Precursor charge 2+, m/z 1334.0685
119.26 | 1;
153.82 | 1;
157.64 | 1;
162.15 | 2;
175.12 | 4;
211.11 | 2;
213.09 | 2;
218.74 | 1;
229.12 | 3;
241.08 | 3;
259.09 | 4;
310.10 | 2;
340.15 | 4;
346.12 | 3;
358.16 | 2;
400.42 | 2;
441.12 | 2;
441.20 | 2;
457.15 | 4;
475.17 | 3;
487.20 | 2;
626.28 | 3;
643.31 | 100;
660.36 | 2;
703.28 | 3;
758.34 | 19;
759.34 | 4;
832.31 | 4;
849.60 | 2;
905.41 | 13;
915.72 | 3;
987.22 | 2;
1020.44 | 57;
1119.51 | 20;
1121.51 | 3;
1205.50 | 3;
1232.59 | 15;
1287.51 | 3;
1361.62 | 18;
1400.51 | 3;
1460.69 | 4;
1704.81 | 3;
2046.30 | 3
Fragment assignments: y1+ = 175.12, b2-H2O+ = 211.11, internal DP = 213.09, b2+ = 229.12, internal EE-H2O = 241.08, internal EE = 259.09, b3-H2O+ = 340.15, internal ETD = 346.12, b3+ = 358.16, internal EETD = 475.17, b4+ = 487.20, y5-NH3+ = 626.28, y5+ = 643.31, b6+ = 703.28, y6+ = 758.34, b7+ = 832.31, y7+ = 905.41, y8+ = 1020.44, y9+ = 1119.51, y10+ = 1232.59, b11-H2O+ = 1287.51, y11+ = 1361.62, y12+ = 1460.69
Sequences that fit: {"EVEETDEMDQVELVDFDPNQER as its M+1 isotope": "80%", "EVEETDEMDQ[Deamidated]VELVDFDPNQER": "10%"}
Deamidation and a 13C precursor both add about 1 Da.
Taxon: Homo sapiens

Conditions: Species of origin: Homo sapiens. Digested with trypsin. The fragmentation method was HCD.